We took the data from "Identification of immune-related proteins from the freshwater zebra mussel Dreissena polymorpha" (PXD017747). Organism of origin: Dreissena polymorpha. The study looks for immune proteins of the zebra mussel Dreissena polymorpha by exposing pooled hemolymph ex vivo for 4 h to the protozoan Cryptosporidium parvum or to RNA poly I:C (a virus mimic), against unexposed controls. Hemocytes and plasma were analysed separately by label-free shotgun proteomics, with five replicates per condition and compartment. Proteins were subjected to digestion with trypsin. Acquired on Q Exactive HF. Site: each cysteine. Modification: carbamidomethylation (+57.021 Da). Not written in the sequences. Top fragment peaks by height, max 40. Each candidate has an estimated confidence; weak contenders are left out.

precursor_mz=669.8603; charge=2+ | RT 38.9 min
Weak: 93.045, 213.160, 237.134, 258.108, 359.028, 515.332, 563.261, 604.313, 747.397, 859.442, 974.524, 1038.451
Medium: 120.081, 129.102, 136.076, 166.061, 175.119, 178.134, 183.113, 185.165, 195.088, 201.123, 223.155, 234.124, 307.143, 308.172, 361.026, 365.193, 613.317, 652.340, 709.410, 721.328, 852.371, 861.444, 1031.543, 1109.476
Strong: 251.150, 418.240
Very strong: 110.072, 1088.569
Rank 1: LHGGLNTLDGVSR
Est. probability: 99%
Chemical formula: C56H95N19O19
Calculated mass: 1337.7052 Da
Precursor error: +0.7 ppm
Explained intensity: 63%
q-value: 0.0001
Residues the ladder does not order: T7-D9, G10-S12
Peak labels: 175.119 y1 | 418.240 y4 | 747.397 y7 | 861.444 y8 | 974.524 y9 | 1031.543 y10 | 1088.569 y11 | 613.317 y12++ | 251.150 b2 | 308.172 b3 | 365.193 b4 | 604.313 y12-H2O++ | 223.155 a2 | 195.088 internal HG | 110.072 imm H